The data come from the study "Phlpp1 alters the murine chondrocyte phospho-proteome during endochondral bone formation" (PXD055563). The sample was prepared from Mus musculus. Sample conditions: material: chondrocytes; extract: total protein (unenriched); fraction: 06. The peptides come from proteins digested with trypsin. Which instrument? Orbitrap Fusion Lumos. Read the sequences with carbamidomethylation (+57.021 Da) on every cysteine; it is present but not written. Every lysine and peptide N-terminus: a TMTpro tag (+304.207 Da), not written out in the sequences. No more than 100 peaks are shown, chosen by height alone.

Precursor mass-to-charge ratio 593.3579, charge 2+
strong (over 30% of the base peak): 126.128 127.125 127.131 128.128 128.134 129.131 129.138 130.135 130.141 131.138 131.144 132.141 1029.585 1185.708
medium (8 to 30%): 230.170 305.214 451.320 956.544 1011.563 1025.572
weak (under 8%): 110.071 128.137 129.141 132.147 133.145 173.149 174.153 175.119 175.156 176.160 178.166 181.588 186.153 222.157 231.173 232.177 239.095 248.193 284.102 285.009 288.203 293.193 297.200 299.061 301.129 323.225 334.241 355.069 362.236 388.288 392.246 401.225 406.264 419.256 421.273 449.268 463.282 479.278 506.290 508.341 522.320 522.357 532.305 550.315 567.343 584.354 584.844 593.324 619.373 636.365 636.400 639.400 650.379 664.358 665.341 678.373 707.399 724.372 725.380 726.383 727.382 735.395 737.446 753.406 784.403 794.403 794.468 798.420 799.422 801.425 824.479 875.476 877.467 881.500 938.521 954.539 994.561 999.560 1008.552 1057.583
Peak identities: 126.128: tag reporter; 131.144: tag reporter; 128.128: tag reporter; 128.134: tag reporter; 129.131: tag reporter; 130.141: tag reporter; 132.141: tag reporter; 131.138: tag reporter; 127.131: tag reporter; 130.135: tag reporter; 129.138: tag reporter; 127.125: tag reporter; 1185.708: p; 451.320: y1; 305.214: cleaved tag; 735.395: b6; 664.358: b5; 522.357: y2; 550.315: b3; 636.400: y4; 707.399: a6; 132.147: tag reporter; 133.145: tag reporter; 522.320: a3; 532.305: b3-H2O; 128.137: tag reporter; 129.141: tag reporter; 619.373: y4-NH3; 584.354: p-H2O^2; 636.365: a5; 463.282: b2; 584.844: p-NH3^2; 406.264: b1
Peptide matches:
  TGSGGAK (0.70)